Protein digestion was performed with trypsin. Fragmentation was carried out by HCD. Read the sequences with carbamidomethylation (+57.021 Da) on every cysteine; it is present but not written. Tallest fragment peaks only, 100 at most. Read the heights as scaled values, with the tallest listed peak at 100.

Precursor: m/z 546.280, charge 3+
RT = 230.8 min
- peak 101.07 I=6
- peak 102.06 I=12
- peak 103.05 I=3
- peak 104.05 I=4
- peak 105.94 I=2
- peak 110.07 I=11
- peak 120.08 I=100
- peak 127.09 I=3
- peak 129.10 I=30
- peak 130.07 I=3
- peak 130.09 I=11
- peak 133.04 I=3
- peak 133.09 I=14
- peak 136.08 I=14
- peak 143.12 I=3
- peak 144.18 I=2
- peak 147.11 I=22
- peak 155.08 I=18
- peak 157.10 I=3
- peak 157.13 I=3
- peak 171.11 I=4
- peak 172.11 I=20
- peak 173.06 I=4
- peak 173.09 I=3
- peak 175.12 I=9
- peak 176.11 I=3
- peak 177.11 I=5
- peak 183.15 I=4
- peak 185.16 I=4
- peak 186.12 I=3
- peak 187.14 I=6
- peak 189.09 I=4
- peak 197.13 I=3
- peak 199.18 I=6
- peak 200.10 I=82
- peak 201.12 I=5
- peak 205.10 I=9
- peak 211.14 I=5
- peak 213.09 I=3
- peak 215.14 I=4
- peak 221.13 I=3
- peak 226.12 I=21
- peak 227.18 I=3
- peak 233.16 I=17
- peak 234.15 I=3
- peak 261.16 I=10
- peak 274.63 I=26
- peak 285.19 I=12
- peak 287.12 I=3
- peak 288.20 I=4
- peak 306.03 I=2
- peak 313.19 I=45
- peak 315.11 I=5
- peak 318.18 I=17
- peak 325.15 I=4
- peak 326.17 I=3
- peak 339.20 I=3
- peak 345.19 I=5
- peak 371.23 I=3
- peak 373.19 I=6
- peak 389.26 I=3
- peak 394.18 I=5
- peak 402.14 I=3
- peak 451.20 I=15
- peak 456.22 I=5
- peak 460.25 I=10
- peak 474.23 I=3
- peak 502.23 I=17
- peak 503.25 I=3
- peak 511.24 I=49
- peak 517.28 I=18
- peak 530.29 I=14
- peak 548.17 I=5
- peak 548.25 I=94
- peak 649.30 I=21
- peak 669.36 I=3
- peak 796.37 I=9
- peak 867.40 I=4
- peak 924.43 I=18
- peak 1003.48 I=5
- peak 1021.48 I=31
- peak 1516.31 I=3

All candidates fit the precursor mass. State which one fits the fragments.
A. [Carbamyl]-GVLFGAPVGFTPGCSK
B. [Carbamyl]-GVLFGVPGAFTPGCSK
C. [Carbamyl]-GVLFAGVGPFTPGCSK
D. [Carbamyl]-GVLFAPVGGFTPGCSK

B = [Carbamyl]-GVLFGVPGAFTPGCSK. Matching b and y ions: 13 for A, 17 for B, 12 for C and 12 for D.

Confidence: confident, 99%
Peaks accounted for: 120.08 imm. F; 127.09 int PG-CO; 129.10 y1-H2O; 130.09 y1-NH3; 133.04 imm. C(cam); 147.11 y1; 155.08 int PG; 157.10 int GV; 172.11 a2; 197.13 int VP; 200.10 b2; 205.10 int FG; 226.12 int PGA; 233.16 int LF-CO; 234.15 y2; 261.16 int LF; 274.63 y5^2+; 285.19 a3; 313.19 b3; 315.11 int PGC; 318.18 int LFG; 325.15 y6^2+; 373.19 int PGAF; 394.18 y3; 402.14 int PGCS; 451.20 y4; 460.25 b4; 502.23 y10-H2O^2+; 511.24 y10^2+; 517.28 b5; 548.25 y5; 649.30 y6; 796.37 y7; 867.40 y8; 924.43 y9; 1003.48 y10-H2O; 1021.48 y10